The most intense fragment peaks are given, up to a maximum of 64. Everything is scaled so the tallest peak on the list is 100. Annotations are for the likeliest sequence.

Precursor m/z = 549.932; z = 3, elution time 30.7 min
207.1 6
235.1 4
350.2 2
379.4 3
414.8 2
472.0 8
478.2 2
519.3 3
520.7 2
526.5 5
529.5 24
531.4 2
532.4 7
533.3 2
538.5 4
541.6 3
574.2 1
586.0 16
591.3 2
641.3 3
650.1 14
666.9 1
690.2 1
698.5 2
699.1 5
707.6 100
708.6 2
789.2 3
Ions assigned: a2 at 207.1; b2 at 235.1; b3 at 350.2; y6 2+ at 379.4; y7 2+ at 414.8; b4 at 478.2; y9 2+ at 529.5; y4 at 531.4; y10 2+ at 586.0; b5 at 591.3; y11 2+ at 650.1; y12-H2O 2+ at 698.5; y12 2+ at 707.6
Best candidate: AYDQIDNAPEERAR (confidence 99%)
Calculated mass: 1646.7649 Da; Bonds covered: 7 of 13; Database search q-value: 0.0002; Protein: Elongation factor Tu (tuf, A0A1E7YQP0); Protein's organism: Acidithiobacillus caldus; Measured neutral mass: 1646.774 Da

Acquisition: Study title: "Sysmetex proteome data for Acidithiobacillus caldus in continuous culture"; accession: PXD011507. Sampled organism(s): Acidithiobacillus caldus. Acetone-precipitated proteins dissolved in urea/thiourea, reduced with DTT, alkylated with iodoacetamide, digested with LysC then trypsin, desalted on STAGE tips; nano-LC with a 180 min gradient, Orbitrap MS/MS, positive mode, data-dependent acquisition. Experimental condition: strain: DSM 8584; genome: GCF_000175575.2; setting: axenic continuous culture, 38 °C; medium: Mackintosh basal salt medium with 5 mM potassium tetrathionate, pH 2.0. Enzymatic digestion was performed using trypsin. Instrument and fragmentation method: LTQ Orbitrap Elite, CID. Fragment tolerance: 0.5 m/z.